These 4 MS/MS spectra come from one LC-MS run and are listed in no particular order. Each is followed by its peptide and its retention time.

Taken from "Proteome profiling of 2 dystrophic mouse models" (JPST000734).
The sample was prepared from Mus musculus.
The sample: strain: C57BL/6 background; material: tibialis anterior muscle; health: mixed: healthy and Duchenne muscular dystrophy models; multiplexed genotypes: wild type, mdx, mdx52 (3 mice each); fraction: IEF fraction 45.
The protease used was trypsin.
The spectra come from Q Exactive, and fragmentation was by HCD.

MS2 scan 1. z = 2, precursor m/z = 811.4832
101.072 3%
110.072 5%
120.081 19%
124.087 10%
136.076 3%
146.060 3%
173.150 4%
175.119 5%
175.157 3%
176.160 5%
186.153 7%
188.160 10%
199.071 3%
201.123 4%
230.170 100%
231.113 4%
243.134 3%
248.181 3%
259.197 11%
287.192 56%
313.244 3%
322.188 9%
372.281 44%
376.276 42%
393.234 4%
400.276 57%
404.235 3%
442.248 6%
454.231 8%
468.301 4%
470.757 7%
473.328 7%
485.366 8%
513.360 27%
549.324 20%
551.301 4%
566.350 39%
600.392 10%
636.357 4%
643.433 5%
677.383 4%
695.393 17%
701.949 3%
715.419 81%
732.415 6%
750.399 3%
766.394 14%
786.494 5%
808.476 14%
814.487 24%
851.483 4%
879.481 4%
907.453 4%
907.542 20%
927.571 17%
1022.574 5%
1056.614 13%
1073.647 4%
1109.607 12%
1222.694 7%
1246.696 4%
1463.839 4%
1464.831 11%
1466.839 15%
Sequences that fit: {"[+229.1629]-GIISDVLEW[+3.9949]K[+229.1629]": "90%"}
Peak annotations: y1 = 376.276, y2 = 566.350, y3 = 695.393, y4 = 808.476, y5 = 907.542, y6 = 1022.574, y7 = 1109.607, y8 = 1222.694, b1 = 287.192, b2 = 400.276, b3 = 513.360, b4 = 600.392, b5 = 715.419, b6 = 814.487, b7 = 927.571, b8 = 1056.614, b9 = 1246.696, y2-NH3 = 549.324, y3-H2O = 677.383, a1 = 259.197, a2 = 372.281, a3 = 485.366, a6 = 786.494, int. IS = 201.123, int. LE = 243.134, intact tag = 230.170
RT: 58.4 min

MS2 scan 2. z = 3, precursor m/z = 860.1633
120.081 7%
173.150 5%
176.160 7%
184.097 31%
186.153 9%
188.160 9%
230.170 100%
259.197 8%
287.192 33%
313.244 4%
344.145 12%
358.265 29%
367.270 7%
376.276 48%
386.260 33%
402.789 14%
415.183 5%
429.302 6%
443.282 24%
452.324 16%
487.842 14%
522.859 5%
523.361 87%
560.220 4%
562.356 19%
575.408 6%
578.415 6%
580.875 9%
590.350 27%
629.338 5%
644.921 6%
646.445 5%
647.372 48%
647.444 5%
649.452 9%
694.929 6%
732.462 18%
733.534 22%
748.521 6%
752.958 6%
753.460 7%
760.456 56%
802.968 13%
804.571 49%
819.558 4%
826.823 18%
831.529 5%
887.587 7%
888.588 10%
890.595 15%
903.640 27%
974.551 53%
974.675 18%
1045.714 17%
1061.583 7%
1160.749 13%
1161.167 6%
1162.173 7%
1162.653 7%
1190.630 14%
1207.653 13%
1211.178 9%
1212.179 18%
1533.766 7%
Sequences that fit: {"[+229.1629]-GVGFGLVDSEK[+100.0160]DAAVAK[+229.1629]K[+229.1629]": "90%"}
Peak annotations: y1 = 376.276, y2 = 733.534, y2++ = 367.270, y3 = 804.571, y3++ = 402.789, y4 = 903.640, y4++ = 452.324, y5 = 974.675, y5++ = 487.842, y6 = 1045.714, y6++ = 523.361, y7 = 1160.749, y7++ = 580.875, y8++ = 694.929, y10++ = 802.968, b1 = 287.192, b2 = 386.260, b3 = 443.282, b4 = 590.350, b5 = 647.372, b6 = 760.456, b8 = 974.551, b9 = 1061.583, b10 = 1190.630, b12 = 1533.766, a1 = 259.197, a2 = 358.265, a4 = 562.356, a6 = 732.462, int. K[+100.0160]D = 344.145, int. K[+100.0160]DA = 415.183, int. AK[+229.1629] = 429.302, int. DSEK[+100.0160] = 560.220, F immonium = 120.081, intact tag = 230.170
RT: 48.1 min

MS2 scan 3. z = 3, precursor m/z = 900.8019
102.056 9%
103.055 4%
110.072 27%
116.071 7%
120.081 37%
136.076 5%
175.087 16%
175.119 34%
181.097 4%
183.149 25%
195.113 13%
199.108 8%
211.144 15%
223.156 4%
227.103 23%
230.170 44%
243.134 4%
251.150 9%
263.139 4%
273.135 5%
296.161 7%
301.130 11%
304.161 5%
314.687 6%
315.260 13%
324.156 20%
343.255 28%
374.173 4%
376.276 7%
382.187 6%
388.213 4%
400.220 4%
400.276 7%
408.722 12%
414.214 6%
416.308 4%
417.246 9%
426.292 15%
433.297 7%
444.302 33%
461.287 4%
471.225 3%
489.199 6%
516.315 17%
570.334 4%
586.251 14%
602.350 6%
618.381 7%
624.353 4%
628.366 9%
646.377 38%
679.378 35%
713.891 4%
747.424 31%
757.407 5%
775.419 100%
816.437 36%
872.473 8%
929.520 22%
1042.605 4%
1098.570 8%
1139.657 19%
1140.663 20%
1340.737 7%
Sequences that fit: {"[+229.1629]-LTW[+15.9949]EPPEFDGGSPILHYVLER": "90%"}
Peak annotations: y1 = 175.119, y2 = 304.161, y3 = 417.246, y4 = 516.315, y5 = 679.378, y6 = 816.437, y6++ = 408.722, y7 = 929.520, y8 = 1042.605, y9 = 1139.657, y9++ = 570.334, y12 = 1340.737, b1 = 343.255, b2 = 444.302, b3 = 646.377, b4 = 775.419, b5 = 872.473, b7 = 1098.570, y3-NH3 = 400.220, b2-H2O = 426.292, b3-H2O = 628.366, b4-H2O = 757.407, a1 = 315.260, a2 = 416.308, a3 = 618.381, a4 = 747.424, int. PI-CO = 183.149, int. PP = 195.113, int. EP-CO = 199.108, int. PI = 211.144, int. LH-CO = 223.156, int. EP = 227.103, int. LE = 243.134, int. LH = 251.150, int. YV = 263.139, int. HY-CO = 273.135, int. HY = 301.130, int. EPP = 324.156, int. PEF = 374.173, int. LHY = 414.214, int. PILH = 461.287, int. PPEF = 471.225, int. PEFD = 489.199, int. PPEFD = 586.251, int. PILHY = 624.353, E immonium = 102.056, H immonium = 110.072, F immonium = 120.081, Y immonium = 136.076, intact tag = 230.170, y9 iso1 = 1140.663
RT: 57.8 min

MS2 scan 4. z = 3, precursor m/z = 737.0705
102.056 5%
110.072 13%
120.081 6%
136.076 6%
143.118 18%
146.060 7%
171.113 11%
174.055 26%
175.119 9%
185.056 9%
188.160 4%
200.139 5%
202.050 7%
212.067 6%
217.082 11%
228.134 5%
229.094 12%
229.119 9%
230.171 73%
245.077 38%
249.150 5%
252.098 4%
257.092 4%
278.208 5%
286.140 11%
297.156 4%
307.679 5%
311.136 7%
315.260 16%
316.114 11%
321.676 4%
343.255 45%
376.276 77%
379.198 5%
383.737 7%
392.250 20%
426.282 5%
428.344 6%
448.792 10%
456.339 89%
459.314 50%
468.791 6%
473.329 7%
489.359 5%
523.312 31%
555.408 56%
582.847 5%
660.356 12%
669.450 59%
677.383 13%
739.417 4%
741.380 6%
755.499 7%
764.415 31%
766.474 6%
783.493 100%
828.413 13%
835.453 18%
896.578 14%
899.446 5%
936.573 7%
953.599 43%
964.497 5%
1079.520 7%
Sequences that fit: {"[+229.1629]-IIVNNLGIDEASW[+31.9898]M[+15.9949]K[+229.1629]": "90%"}
Peak annotations: y1 = 376.276, y2 = 523.312, y3 = 741.380, y4 = 828.413, y5 = 899.446, b1 = 343.255, b2 = 456.339, b3 = 555.408, b4 = 669.450, b5 = 783.493, b6 = 896.578, b7 = 953.599, y2-CH4SO = 459.314, y3-CH4SO = 677.383, y4-CH4SO = 764.415, y5-CH4SO = 835.453, y6-CH4SO = 964.497, y7-CH4SO = 1079.520, b5-NH3 = 766.474, b7-NH3 = 936.573, a1 = 315.260, a2 = 428.344, a5 = 755.499, int. LG-CO = 143.118, int. LG = 171.113, int. NL-CO = 200.139, int. DE-CO = 217.082, int. NL = 228.134, int. NN = 229.094, int. ID = 229.119, int. DE = 245.077, int. GID = 286.140, int. DEA = 316.114, E immonium = 102.056, intact tag = 230.171
RT: 54.6 min